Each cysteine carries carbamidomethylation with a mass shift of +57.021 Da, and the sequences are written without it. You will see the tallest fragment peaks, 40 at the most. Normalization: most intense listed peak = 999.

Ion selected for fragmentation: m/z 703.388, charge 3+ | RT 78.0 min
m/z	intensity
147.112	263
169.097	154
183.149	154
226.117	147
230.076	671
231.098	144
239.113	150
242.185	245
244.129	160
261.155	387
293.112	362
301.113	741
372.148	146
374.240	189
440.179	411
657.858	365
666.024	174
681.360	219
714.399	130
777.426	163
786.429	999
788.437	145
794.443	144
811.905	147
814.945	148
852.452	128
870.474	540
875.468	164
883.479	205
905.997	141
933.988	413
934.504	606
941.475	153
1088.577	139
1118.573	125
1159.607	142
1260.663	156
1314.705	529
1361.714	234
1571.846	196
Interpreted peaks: 147.112 (y1); 242.185 (b2); 244.129 (y2-NH3); 261.155 (y2); 374.240 (y3); 440.179 (internal YEF); 657.858 (y11²⁺); 681.360 (b5); 714.399 (y12²⁺); 777.426 (b6-NH3); 794.443 (b6); 852.452 (y14²⁺); 875.468 (y7); 933.988 (y15²⁺); 1088.577 (b9-NH3); 1118.573 (y9); 1314.705 (y11)
Peptide call: IKYEFLPVDKMQELLNK
Chance of being right: 0.99
Molecular formula: C98H158N22O27S
Intensity explained: 39%
Cleavages seen: 9 of 16
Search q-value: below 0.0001
Source protein: CUB domain-containing protein (100123346, A0A7M7G9Y2)
Position in protein: 176-192
Species: Nasonia vitripennis
Apparently also in the isolation window: NDAAPAPLTTAEEELAELKK/3 at m/z 704.37, with 230.076 (b2); 301.113 (b3); 372.148 (b4); 1260.663 (y11); 1361.714 (y12); 1571.846 (y14)

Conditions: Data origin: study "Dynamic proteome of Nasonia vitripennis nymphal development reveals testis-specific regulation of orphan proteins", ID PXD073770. The origin of the sample is Nasonia vitripennis. Protease for the digest: trypsin. Acquired on Q Exactive HF.